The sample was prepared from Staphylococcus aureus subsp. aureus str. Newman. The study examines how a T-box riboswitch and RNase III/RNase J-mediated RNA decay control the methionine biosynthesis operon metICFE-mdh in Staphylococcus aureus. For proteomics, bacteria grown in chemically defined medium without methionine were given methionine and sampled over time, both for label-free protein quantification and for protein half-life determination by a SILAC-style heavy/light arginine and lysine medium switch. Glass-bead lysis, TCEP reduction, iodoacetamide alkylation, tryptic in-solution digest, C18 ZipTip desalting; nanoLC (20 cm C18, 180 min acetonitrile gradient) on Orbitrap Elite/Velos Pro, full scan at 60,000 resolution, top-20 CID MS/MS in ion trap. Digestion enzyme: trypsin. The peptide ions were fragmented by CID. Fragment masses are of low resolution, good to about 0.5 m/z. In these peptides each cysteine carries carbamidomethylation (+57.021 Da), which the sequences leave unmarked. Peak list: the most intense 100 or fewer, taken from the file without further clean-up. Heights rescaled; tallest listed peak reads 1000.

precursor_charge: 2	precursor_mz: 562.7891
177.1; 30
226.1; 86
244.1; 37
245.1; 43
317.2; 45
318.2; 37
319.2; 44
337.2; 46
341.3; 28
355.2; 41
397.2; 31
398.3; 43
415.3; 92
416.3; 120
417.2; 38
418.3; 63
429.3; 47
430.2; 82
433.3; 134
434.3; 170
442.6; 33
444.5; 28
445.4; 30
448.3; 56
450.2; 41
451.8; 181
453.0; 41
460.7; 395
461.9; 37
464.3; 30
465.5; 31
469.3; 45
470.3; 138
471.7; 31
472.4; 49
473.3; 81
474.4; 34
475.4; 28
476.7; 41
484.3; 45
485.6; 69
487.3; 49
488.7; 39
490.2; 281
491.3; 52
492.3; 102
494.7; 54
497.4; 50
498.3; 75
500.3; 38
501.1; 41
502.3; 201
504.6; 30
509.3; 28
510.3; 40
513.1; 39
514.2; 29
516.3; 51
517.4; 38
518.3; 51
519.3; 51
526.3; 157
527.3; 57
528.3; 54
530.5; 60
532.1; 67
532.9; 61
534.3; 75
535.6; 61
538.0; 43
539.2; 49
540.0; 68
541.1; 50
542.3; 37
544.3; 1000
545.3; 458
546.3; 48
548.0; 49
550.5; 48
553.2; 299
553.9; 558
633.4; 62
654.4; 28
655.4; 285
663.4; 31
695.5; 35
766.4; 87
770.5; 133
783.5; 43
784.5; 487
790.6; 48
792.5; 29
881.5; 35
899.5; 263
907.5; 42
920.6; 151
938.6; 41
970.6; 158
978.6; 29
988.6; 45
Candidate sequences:
1) GFK[Label:13C(6)15N(2)]EYHEAK[Label:13C(6)15N(2)], probability 99%
Modified residues: a heavy SILAC label on K3 and a heavy SILAC label on K9 | Precursor error: +0.3 ppm | Explained intensity: 35% | Cleavages seen: 7 of 8 | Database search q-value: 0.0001
Annotated peaks:
y2: 226.1
y3: 355.2
y4: 492.3
y5: 655.4
y6: 784.5
y7: 920.6
y7++: 460.7
b3: 341.3
b4: 470.3
b5: 633.4
b6: 770.5
b7: 899.5
b8: 970.6
y3-H2O: 337.2
y6-H2O: 766.4
y7-H2O++: 451.8
b7-H2O: 881.5
a2: 177.1
parent-H2O++: 553.9